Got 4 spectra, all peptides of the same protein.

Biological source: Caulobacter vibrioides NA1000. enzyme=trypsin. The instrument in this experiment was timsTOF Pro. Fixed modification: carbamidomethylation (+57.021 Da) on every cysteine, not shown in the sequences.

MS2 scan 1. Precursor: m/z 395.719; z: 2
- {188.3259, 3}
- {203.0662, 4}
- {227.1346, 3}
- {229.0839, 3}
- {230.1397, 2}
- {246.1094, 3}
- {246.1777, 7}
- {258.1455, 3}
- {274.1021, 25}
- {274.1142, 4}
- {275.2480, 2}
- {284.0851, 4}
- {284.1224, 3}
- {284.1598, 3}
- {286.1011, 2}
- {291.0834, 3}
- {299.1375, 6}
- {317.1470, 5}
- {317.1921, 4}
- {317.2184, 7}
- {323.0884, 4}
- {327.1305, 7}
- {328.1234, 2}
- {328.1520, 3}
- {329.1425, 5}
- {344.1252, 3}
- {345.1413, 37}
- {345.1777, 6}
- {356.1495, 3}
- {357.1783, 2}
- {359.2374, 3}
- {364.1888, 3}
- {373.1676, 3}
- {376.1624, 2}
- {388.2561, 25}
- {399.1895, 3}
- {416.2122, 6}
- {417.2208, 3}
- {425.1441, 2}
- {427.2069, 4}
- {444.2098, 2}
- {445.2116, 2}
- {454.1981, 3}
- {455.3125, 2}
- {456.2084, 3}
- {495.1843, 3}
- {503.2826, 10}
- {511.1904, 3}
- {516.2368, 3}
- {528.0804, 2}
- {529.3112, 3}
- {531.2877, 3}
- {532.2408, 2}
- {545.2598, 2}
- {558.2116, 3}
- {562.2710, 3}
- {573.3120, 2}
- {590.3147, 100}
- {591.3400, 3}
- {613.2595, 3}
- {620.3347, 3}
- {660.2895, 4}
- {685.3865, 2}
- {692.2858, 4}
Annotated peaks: 590.3147: y6, 345.1413: int SDAA, 388.2561: y4, 274.1021: int SDA, 503.2826: y5, 317.2184: y3, 456.2084: b5-H2O, 357.1783: int DAAV, 545.2598: b6, 685.3865: y7-H2O
Assignment: SISDAAVK 99%

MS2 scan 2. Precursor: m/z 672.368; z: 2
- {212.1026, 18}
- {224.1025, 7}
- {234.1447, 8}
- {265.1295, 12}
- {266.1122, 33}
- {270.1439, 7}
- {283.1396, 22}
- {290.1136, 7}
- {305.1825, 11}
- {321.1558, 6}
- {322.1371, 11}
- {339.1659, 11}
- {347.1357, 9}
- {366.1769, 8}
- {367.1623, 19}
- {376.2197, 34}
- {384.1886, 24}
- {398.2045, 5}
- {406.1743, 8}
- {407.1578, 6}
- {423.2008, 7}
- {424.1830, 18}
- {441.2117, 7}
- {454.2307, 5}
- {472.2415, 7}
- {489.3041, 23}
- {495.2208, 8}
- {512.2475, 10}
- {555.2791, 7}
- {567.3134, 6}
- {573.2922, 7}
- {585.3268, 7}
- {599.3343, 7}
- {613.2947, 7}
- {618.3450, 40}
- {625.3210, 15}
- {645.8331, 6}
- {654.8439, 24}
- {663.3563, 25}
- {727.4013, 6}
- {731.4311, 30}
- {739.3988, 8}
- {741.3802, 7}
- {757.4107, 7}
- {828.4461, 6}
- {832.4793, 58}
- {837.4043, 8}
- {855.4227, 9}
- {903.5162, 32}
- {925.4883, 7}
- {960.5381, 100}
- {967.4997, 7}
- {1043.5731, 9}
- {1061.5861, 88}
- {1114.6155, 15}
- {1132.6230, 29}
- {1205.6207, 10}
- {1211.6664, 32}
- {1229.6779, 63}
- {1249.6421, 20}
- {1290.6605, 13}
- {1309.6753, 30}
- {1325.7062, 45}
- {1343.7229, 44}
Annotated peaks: 960.5381: y10, 1061.5861: y11, 1229.6779: y13, 832.4793: y8, 1343.7229: p, 618.3450: y6, 376.2197: y4, 266.1122: b3-NH3, 903.5162: y9, 1211.6664: y13-H2O, 731.4311: y7, 1132.6230: y12, 663.3563: p-H2O^2+, 384.1886: b4, 489.3041: y5, 283.1396: b3, 367.1623: b4-NH3, 212.1026: b2, 424.1830: b5-NH3, 1114.6155: y12-H2O, 265.1295: b3-H2O, 305.1825: y3, 512.2475: b6, 855.4227: b9, 1043.5731: y11-H2O, 366.1769: b4-H2O, 234.1447: y2, 495.2208: b6-NH3, 837.4043: b9-H2O, 441.2117: b5, 270.1439: int PAT, 423.2008: b5-H2O, 613.2947: b7, 398.2045: int PATGA
Assignment: NPATGATIEIAASK 90%

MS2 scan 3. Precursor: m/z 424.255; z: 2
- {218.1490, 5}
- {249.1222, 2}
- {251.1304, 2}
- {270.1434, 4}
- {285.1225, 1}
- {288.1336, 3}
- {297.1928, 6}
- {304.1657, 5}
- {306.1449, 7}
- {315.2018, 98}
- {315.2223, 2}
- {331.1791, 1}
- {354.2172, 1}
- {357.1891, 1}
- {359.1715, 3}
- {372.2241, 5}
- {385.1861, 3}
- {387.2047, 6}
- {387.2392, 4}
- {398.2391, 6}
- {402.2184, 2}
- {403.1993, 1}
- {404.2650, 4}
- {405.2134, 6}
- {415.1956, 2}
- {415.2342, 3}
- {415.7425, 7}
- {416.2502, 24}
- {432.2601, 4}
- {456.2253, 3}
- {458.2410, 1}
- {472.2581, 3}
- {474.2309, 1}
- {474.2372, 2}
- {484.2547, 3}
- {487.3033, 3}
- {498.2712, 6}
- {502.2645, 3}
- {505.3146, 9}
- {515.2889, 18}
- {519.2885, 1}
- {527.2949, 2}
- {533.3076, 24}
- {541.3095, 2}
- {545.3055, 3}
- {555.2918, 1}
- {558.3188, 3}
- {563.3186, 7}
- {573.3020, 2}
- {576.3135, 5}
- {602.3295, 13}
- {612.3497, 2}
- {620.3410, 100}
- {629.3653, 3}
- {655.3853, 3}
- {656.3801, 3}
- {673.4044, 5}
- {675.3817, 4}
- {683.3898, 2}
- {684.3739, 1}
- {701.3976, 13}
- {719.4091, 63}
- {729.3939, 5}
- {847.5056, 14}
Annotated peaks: 620.3410: y6, 315.2018: y3, 719.4091: y7, 416.2502: y4, 533.3076: b5, 847.5056: p, 602.3295: y6-H2O, 701.3976: b7, 505.3146: a5, 306.1449: int GFT, 415.7425: p-NH3^2+, 563.3186: y5, 398.2391: y4-H2O, 297.1928: y3-H2O, 405.2134: int VGFT, 673.4044: a7, 218.1490: y2, 304.1657: int VGF, 432.2601: b4, 270.1434: int TPA, 404.2650: a4, 545.3055: y5-H2O, 288.1336: int GFT-H2O, 415.2342: b4-NH3, 683.3898: b7-H2O, 612.3497: b6-H2O, 249.1222: int FT, 403.1993: int GFTP, 684.3739: b7-NH3
Assignment: KVGFTPAK 99%

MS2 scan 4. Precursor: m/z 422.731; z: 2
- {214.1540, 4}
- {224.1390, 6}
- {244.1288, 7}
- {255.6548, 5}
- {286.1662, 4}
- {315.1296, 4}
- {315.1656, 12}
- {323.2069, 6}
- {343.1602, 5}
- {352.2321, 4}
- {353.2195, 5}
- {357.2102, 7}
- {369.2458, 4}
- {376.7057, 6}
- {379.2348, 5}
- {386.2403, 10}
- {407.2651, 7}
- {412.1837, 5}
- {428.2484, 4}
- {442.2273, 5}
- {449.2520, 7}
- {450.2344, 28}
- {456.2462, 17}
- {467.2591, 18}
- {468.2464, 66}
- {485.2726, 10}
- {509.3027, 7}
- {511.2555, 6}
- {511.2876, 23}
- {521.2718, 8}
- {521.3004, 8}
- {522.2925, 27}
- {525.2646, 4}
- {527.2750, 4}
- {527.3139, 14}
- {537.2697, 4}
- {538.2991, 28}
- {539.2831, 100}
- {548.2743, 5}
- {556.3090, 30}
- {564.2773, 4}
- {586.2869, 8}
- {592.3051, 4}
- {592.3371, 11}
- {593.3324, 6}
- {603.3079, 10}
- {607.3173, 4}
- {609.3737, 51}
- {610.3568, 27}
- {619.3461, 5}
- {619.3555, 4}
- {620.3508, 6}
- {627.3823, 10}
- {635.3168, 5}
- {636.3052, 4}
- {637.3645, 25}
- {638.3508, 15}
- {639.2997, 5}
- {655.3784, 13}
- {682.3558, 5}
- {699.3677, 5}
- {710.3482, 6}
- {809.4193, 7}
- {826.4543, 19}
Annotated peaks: 539.2831: b5-NH3, 468.2464: b4-NH3, 556.3090: b5, 538.2991: b5-H2O, 637.3645: b6-H2O, 467.2591: b4-H2O, 638.3508: b6-NH3, 655.3784: b6, 315.1656: int KDA, 485.2726: b4, 627.3823: a6, 603.3079: y6, 586.2869: y6-NH3, 244.1288: int KD, 357.2102: int LKD, 376.7057: b7-NH3^2+, 224.1390: b2-H2O, 353.2195: b3-NH3, 343.1602: y4-NH3, 699.3677: y7-NH3, 352.2321: b3-H2O, 428.2484: int LKDA, 214.1540: a2
Assignment: QLKDAVNG 99%

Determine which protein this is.
DNA-binding protein HU (CCNA_02416, A0A0H3CAE3).

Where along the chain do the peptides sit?
SISDAAVK (32-39), NPATGATIEIAASK (63-76), KVGFTPAK (77-84), QLKDAVNG (85-92).

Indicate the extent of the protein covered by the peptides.
Out of 92 residues, 38; that is 41%.